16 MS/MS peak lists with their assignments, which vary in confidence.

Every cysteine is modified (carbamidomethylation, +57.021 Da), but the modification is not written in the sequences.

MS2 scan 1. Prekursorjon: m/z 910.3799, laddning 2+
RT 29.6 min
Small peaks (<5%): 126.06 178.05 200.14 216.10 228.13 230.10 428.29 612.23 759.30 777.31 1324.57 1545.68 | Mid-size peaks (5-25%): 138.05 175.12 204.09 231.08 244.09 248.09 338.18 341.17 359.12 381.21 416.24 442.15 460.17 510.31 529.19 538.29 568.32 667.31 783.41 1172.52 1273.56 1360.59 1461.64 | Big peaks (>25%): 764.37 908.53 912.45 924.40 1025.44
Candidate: DDQTSTFTCPGGTNYR [confident]
PTMs: only the fixed ones
Calculated mass: 1818.7479 Da
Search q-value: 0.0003
Labelled peaks:
ion	m/z
y1	175.12
internal TN	216.10
internal DQ	244.09
y2	338.18
b3	359.12
b4-H2O	442.15
b4	460.17
b5-H2O	529.19
y6	667.31
y7	764.37
b7-H2O	777.31
y8	924.40
y9	1025.44
y10	1172.52
y11	1273.56
y12	1360.59
y13	1461.64

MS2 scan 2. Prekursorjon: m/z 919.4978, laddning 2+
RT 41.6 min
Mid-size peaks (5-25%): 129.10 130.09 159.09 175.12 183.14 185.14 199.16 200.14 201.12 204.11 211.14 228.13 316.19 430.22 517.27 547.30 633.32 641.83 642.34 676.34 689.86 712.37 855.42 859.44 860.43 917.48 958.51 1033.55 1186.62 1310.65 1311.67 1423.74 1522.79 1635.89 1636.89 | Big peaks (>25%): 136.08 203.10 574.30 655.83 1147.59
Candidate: ALGPHAEPFLNYLVLPS [confident]
PTMs: none
Calculated mass: 1836.9774 Da
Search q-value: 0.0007
Labelled peaks:
ion	m/z
Y immonium	136.08
internal LN-CO	200.14
y2	203.10
internal LP	211.14
internal LN	228.13
y3	316.19
b10++	517.27
b6	547.30
b11++	574.30
b12++	655.83
b7	676.34
b13++	712.37
b10	1033.55
b11	1147.59
b12	1310.65
b13	1423.74
b15	1635.89
b15 isotope	1636.89

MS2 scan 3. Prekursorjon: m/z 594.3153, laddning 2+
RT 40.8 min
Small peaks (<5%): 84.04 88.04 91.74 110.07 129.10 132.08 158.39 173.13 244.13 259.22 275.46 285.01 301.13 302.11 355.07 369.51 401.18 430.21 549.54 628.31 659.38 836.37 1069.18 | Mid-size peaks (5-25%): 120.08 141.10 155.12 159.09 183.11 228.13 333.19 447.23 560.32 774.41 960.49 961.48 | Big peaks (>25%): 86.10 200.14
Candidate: NIWDVINWK [confident]
PTMs: none
Calculated mass: 1186.6135 Da
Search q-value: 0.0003
Labelled peaks:
ion	m/z
L/I immonium	86.10
D immonium	88.04
y1-H2O	129.10
W immonium	159.09
a2	200.14
b2	228.13
internal NW	301.13
internal WD	302.11
y2	333.19
internal WDV	401.18
y3-NH3	430.21
y3	447.23
y4	560.32
b5	628.31
y5	659.38
y6	774.41
y7	960.49

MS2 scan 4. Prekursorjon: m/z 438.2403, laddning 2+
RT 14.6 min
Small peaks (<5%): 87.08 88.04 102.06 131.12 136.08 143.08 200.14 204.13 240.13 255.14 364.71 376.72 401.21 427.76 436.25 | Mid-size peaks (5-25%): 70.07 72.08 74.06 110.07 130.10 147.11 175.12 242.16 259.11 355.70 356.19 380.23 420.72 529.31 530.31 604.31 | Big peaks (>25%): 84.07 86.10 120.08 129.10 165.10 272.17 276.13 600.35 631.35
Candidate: FQAKEPR [confident]
PTMs: none
Calculated mass: 874.4661 Da
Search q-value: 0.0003
Labelled peaks:
ion	m/z
P immonium	70.07
E immonium	102.06
F immonium	120.08
y1	175.12
internal AK	200.14
y2-NH3	255.14
b2-NH3	259.11
y2	272.17
b2	276.13
y6-H2O++	355.70
y6-NH3++	356.19
y6++	364.71
y3	401.21
y4	529.31
y5	600.35
b5	604.31

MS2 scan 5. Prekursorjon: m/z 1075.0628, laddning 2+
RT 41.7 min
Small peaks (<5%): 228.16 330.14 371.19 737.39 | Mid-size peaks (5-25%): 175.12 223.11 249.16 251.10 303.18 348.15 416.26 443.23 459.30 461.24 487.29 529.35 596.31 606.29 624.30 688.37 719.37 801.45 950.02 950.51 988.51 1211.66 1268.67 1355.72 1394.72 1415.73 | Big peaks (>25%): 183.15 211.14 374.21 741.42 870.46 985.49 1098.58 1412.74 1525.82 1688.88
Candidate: SYPIYIGSGLLDEPDLLQR [confident]
PTMs: none
Calculated mass: 2148.1103 Da
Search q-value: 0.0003
Labelled peaks:
ion	m/z
y1	175.12
internal PI-CO	183.15
internal PI	211.14
a2	223.11
b2	251.10
y2	303.18
b3-H2O	330.14
b3	348.15
internal YPI	374.21
y3	416.26
b4-H2O	443.23
b4	461.24
internal PIYI	487.29
y4	529.35
a5	596.31
b5-H2O	606.29
b5	624.30
b6-H2O	719.37
b6	737.39
y6	741.42
y7	870.46
y17++	950.02
y8	985.49
y9	1098.58
y10	1211.66
y11	1268.67
y12	1355.72
y13-H2O	1394.72
y13	1412.74
y14	1525.82
y15	1688.88

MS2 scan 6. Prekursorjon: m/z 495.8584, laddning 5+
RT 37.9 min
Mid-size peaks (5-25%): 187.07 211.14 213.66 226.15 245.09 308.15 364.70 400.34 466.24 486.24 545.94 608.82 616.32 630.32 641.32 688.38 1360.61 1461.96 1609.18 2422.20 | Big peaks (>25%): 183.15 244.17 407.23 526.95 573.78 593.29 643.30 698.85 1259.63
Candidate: SRDFHLGWFLHPIIYGEYPK [fairly confident]
PTMs: none
Calculated mass: 2474.2535 Da
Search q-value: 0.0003
Labelled peaks:
ion	m/z
internal PI-CO	183.15
internal GE	187.07
internal PI	211.14
y2-H2O	226.15
y2	244.17
y3	407.23
b11+++	466.24
b9++	573.78
y5	593.29
y10++	608.82
b10++	630.32
b5	643.30
b11++	698.85
b10	1259.63

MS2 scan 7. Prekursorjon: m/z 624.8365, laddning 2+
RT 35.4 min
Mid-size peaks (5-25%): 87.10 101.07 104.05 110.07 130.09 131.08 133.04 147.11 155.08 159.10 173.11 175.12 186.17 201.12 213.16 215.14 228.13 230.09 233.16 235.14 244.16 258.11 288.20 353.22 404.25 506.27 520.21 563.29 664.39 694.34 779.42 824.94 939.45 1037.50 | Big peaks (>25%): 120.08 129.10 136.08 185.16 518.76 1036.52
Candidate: VIPCDFIGSIK [confident]
PTMs: only the fixed ones
Calculated mass: 1247.6584 Da
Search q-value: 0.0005
Labelled peaks:
ion	m/z
F immonium	120.08
y1-H2O	129.10
y1-NH3	130.09
C(cam) immonium	133.04
y1	147.11
internal SI	201.12
b2	213.16
y4	404.25
y9++	518.76
y6	664.39
y7	779.42
y8	939.45
y9	1036.52
Likely co-fragmented peptide: VGAWGGNGGSAFDMGPAYR [z=3] - y1 175.12, b3 228.13, y4 506.27, y5 563.29, y6 694.34

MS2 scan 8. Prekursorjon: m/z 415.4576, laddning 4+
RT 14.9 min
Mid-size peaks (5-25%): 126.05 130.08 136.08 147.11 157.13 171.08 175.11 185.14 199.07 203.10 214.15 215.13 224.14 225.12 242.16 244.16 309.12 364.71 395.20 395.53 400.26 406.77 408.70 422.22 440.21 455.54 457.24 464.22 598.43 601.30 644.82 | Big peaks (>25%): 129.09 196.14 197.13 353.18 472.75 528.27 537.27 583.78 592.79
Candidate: QIESQETDRGDRPK [confident]
PTMs: none
Calculated mass: 1657.8020 Da
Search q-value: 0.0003
Labelled peaks:
ion	m/z
y1	147.11
a2	214.15
b2-H2O	224.14
b2-NH3	225.12
y2	244.16
b3-H2O	353.18
y6++	364.71
y3	400.26
y7++	422.22
b4-H2O	440.21
y8++	472.75
y9-H2O++	528.27
y9++	537.27
y10-NH3++	592.79
y10++	601.30
y11++	644.82

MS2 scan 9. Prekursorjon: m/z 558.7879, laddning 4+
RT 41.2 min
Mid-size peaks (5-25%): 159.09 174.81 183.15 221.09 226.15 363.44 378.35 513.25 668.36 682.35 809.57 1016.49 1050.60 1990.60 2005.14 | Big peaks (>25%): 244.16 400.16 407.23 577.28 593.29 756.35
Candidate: DFHLGWFLHPIIYGEYPK [confident]
PTMs: none
Calculated mass: 2231.1204 Da
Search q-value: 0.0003
Labelled peaks:
ion	m/z
W immonium	159.09
internal YG	221.09
y2-H2O	226.15
y2	244.16
b3	400.16
y3	407.23
b4	513.25
b9++	577.28
y5	593.29
b11++	682.35
b6	756.35
b8	1016.49

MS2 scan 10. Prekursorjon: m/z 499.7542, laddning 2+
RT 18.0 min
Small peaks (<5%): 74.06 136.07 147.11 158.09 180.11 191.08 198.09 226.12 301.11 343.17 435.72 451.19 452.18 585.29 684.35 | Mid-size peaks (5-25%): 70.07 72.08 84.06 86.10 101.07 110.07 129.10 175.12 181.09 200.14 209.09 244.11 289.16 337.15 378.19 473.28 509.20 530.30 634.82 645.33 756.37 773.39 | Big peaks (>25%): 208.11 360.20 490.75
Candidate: QPQDGLANR [confident]
PTMs: none
Calculated mass: 997.4941 Da
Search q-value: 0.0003
Labelled peaks:
ion	m/z
P immonium	70.07
L/I immonium	86.10
a1	101.07
y1-NH3	158.09
y1	175.12
b2-H2O	208.11
b2-NH3	209.09
b2	226.12
y2	289.16
internal QDG	301.11
b3-NH3	337.15
y3-NH3	343.17
y3	360.20
y7-H2O++	378.19
y8++	435.72
b4-H2O	451.19
b4-NH3	452.18
y4	473.28
precursor-H2O++	490.75
b5-NH3	509.20
y5	530.30
y6	645.33
y7-NH3	756.37
y7	773.39

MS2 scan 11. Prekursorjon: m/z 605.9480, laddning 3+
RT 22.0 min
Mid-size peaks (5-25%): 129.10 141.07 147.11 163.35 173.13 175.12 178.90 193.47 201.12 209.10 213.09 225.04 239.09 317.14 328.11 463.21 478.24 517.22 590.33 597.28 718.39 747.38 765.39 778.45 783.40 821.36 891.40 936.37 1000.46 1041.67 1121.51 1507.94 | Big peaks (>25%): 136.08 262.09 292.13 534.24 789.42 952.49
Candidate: TVGHTVTSPDDTAAQCR [fairly confident]
PTMs: only the fixed ones
Calculated mass: 1814.8217 Da
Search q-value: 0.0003
Labelled peaks:
ion	m/z
a2	173.13
y1	175.12
b2	201.12
internal PDD	328.11
y3	463.21
b5-H2O	478.24
y9++	517.22
y4	534.24
b12-H2O++	597.28
b8-H2O	765.39
b8	783.40
y7	821.36

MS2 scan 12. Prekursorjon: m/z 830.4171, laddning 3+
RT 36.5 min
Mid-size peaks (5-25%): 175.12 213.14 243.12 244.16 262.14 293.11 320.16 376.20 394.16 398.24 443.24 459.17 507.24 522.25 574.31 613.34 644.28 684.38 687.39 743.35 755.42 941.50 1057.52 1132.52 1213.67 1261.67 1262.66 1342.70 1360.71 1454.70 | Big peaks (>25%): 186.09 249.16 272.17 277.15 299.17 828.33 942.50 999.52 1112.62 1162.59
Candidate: YLVSQGCVKPLCDLLVCPDPR [fairly confident]
PTMs: only the fixed ones
Calculated mass: 2488.2277 Da
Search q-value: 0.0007
Labelled peaks:
ion	m/z
y1	175.12
a2	249.16
y2	272.17
b2	277.15
y5	644.28
y6	743.35
y18++	1057.52
y12	1454.70

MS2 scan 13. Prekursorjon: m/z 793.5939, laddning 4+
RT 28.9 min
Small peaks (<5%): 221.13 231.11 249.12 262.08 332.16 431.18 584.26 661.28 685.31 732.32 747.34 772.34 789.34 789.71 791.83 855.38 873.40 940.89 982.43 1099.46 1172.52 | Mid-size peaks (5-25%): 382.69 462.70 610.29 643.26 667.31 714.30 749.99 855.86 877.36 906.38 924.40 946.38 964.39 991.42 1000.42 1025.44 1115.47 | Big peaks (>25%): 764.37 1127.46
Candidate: RNCPDAYSYPKDDQTSTFTCPGGTNYR [confident]
PTMs: only the fixed ones
Calculated mass: 3170.3458 Da
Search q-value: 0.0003
Labelled peaks:
ion	m/z
internal TF-CO	221.13
internal TF-H2O	231.11
internal TF	249.12
internal TC	262.08
y7++	382.69
b3	431.18
y8++	462.70
internal PKDDQ	584.26
y5	610.29
b5	643.26
y6	667.31
internal PKDDQT	685.31
b6	714.30
y7-NH3	747.34
b19+++	749.99
y7	764.37
precursor-NH3++++	789.34
b13++	791.83
b14++	855.86
b7	877.36
b15++	906.38
y8	924.40
b16-H2O++	940.89
b8-H2O	946.38
b8	964.39
b17-H2O++	991.42
b17++	1000.42
y9	1025.44
a9	1099.46
b19-H2O++	1115.47
b9	1127.46
y10	1172.52

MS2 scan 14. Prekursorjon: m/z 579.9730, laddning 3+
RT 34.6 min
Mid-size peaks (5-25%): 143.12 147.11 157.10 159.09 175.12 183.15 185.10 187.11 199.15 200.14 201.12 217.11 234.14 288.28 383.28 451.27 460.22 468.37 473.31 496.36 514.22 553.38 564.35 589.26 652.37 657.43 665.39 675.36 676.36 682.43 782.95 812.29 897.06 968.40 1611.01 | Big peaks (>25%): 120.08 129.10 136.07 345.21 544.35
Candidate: SPFQEYTDLLAKPTK [confident]
PTMs: none
Calculated mass: 1736.8985 Da
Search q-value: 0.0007
Labelled peaks:
ion	m/z
F immonium	120.08
y1-H2O	129.10
Y immonium	136.07
y1	147.11
a2	157.10
internal AK	200.14
y3	345.21
b4	460.22
y4	473.31
y5	544.35
b5	589.26
y6	657.43
b8	968.40

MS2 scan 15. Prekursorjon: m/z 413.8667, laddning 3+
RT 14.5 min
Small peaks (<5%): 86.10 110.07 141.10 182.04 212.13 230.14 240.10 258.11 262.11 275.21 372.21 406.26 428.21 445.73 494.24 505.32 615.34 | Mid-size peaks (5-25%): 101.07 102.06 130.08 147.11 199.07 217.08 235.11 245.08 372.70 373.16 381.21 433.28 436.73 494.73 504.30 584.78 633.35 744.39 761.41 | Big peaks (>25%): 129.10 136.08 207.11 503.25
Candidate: SFFDLQEEPK [tentative]
Labelled peaks:
ion	m/z
L/I immonium	86.10
E immonium	102.06
y1	147.11
a2	207.11
b2	235.11
y6++	372.21
y8-H2O++	494.24
y8-NH3++	494.73
y8++	503.25

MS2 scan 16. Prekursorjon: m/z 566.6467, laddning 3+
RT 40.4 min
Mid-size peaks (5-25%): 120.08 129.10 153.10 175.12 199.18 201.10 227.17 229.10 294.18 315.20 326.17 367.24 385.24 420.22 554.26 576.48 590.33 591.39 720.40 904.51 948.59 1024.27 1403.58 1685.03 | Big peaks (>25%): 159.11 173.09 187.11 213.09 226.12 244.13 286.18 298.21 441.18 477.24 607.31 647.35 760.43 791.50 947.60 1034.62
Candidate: TAIVPMPDILGLGSSAR [confident]
PTMs: none
Calculated mass: 1696.9182 Da
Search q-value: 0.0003
Labelled peaks:
ion	m/z
b2	173.09
y1	175.12
b3	286.18
internal PDI	326.17
b4-H2O	367.24
b4	385.24
y4	420.22
y5	477.24
internal PMPDI	554.26
y6	590.33
y7	647.35
y8	760.43

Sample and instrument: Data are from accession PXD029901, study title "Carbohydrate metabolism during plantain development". The sample was obtained from Musa AAB Group. Fruit pulp proteomes of two plantain banana cultivars were followed from bunch emergence to maturity to study starch and sugar synthesis and breakdown. Five plants per cultivar were sampled repeatedly, one fruit per plant, at successive weeks after bunch emergence (6 to 12 weeks analysed by proteomics), combined with metabolite quantification and flux modelling. Sample conditions: material: fruit pulp; extract: phenol extraction, ammonium acetate precipitation, tryptic digest. Proteolysis: trypsin. Spectra from Q Exactive.